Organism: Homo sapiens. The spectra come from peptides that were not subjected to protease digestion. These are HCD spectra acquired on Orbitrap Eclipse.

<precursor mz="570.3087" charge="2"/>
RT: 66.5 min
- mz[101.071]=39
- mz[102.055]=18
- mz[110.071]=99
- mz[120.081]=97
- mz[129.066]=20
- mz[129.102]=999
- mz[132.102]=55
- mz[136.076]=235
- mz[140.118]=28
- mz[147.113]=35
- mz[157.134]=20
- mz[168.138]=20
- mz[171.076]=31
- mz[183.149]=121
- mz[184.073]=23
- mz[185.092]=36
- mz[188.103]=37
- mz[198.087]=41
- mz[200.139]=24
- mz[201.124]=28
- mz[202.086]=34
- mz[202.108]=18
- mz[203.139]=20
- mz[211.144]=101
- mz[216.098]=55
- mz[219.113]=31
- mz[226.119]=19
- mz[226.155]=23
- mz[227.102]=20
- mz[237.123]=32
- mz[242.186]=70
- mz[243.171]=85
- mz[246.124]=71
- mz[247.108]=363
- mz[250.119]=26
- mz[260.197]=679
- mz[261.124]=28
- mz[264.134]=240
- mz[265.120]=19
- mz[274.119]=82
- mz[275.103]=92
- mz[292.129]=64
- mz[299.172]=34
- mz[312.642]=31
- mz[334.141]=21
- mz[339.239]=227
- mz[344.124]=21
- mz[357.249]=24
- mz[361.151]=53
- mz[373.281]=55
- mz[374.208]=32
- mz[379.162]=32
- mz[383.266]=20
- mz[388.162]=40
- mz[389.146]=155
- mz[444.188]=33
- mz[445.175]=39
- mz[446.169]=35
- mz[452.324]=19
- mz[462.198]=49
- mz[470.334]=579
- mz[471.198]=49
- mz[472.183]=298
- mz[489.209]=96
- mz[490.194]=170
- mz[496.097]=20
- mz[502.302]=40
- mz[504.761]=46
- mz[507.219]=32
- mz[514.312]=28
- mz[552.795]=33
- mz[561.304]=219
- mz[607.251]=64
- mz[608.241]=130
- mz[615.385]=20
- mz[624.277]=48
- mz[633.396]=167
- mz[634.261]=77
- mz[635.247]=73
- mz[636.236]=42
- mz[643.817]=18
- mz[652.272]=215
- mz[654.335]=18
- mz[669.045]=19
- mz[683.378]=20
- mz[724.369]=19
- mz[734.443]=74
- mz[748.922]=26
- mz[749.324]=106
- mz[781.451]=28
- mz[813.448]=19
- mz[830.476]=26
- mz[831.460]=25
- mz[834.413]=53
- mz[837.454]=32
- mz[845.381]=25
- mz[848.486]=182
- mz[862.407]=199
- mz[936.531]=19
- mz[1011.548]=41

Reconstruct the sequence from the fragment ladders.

The precursor's neutral mass is 1138.603 Da, given m/z 570.3087 and charge 2+.

y series from the C-terminal end, starting value H2O + H+ (19.018):
y1 132.102: +113.084 = L/I
y2 260.197: +128.095 = K
y3 373.281: +113.084 = L/I
y4 470.334: +97.053 = P
y5 633.396: +163.062 = Y
y6 734.443: +101.047 = T
y7 848.486: +114.043 = N
y8 1011.548: +163.062 = Y
Whole peptide (MH+) minus the last y ion: 128.06 = Q

b ladder, read from the N-terminal end, beginning with a proton (1.007):
b2 292.129: +291.122 = maybe Q + Y; order not shown
b4 507.219: +215.090 = maybe N + T, or Q + S; order not shown

Match = QYNTYPIKL, mass (calc.) = 1138.602 Da. Caveat: nothing in these steps tells L from I.

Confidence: 99%
Labelled peaks: 101.071: a1 | 132.102: y1 | 136.076: imm(Y) | 183.149: int PI-CO | 188.103: int NT-CO | 198.087: int NT-H2O | 211.144: int PI | 216.098: int NT | 237.123: int TY-CO | 242.186: y2-H2O | 243.171: y2-NH3 | 247.108: int TY-H2O | 260.197: y2 | 261.124: int YP | 264.134: a2 | 265.120: int TY | 274.119: b2-H2O | 275.103: b2-NH3 | 292.129: b2 | 339.239: int PIK | 361.151: int YNT-H2O | 373.281: y3 | 374.208: int YPI | 379.162: int YNT | 388.162: b3-H2O | 389.146: b3-NH3 | 452.324: y4-H2O | 470.334: y4 | 489.209: b4-H2O | 490.194: b4-NH3 | 502.302: int YPIK | 504.761: b8++ | 507.219: b4 | 561.304: p-H2O++ | 633.396: y5 | 652.272: b5-H2O | 734.443: y6 | 749.324: b6-H2O | 830.476: y7-H2O | 831.460: y7-NH3 | 848.486: y7 | 862.407: b7-H2O | 1011.548: y8